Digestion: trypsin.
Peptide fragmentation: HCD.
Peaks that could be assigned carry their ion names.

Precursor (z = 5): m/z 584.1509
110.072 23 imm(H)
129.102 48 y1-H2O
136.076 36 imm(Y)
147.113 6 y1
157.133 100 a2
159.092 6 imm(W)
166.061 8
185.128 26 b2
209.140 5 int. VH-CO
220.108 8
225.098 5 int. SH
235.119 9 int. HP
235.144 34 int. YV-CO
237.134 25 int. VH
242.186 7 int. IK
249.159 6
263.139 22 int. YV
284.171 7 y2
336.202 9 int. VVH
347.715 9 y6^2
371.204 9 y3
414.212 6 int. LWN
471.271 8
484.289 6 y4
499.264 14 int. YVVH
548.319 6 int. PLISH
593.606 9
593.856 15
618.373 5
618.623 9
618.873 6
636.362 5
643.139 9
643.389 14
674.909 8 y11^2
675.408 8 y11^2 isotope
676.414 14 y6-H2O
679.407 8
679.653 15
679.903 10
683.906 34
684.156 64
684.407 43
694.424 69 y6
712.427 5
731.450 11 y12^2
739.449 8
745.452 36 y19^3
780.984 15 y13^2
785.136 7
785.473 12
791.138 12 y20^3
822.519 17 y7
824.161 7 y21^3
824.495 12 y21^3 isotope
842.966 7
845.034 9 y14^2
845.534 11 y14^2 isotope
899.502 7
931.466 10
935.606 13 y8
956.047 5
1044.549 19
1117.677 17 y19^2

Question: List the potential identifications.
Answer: ALYVVHPTSFIKVLWNILKPLISHK (prob. 99%)

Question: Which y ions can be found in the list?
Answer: y1, y2, y3, y4, y6, y7, y8, y11, y12, y13, y14, y19, y20 and y21.

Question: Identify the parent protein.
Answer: Rho GTPase-activating protein 8 (ARHGAP8, P85298), residues 138 to 162.